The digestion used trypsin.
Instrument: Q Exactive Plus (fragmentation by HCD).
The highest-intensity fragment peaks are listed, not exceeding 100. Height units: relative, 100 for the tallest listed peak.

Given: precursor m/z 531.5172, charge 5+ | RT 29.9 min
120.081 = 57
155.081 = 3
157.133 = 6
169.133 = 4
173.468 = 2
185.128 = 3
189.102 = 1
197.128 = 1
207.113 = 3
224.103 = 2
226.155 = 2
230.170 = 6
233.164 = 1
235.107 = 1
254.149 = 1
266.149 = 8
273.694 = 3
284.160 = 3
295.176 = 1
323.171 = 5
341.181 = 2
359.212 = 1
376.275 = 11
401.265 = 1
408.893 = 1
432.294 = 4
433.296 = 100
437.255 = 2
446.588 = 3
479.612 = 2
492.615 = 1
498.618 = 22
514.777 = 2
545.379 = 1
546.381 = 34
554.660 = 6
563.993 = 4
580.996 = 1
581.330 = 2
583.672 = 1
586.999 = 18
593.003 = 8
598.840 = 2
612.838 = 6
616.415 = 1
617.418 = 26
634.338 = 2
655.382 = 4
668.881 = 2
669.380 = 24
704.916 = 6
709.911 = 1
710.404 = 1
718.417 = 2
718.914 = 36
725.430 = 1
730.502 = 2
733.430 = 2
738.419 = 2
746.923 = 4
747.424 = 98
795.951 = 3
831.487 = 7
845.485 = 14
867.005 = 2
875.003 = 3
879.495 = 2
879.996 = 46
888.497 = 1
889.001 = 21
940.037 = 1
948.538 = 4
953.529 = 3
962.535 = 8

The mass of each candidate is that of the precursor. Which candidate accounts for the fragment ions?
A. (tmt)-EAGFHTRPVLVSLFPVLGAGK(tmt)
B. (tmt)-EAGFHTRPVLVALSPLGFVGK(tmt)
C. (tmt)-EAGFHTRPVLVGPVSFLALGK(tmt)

C
b and y ions matched in the spectrum: 11 for A, 11 for B and 23 for C.

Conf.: almost certain, 99%
Peak labels: 120.081 F immonium, 155.081 int(GP), 157.133 int(LA-CO), 169.133 int(PV-CO), 185.128 int(LA), 197.128 int(PV), 207.113 int(SF-CO), 230.170 tag ion, 235.107 int(SF), 254.149 int(VGP), 266.149 int(PVS-H2O), 273.694 y3(2+), 284.160 int(PVS), 341.181 int(GPVS), 359.212 b1, 376.275 y1, 408.893 b9(3+), 433.296 y2, 446.588 b10(3+), 479.612 b11(3+), 498.618 b12(3+), 514.777 b7(2+), 546.381 y3, 563.993 b14(3+), 593.003 b15(3+), 612.838 b9(2+), 617.418 y4, 634.338 b4, 669.380 b10(2+), 709.911 b11-H2O(2+), 710.404 b11-NH3(2+), 718.914 b11(2+), 730.502 y5, 738.419 b12-H2O(2+), 747.424 b12(2+), 795.951 b13(2+), 845.485 b14(2+), 879.996 b15-H2O(2+), 889.001 b15(2+), 953.529 b16-H2O(2+), 962.535 b16(2+)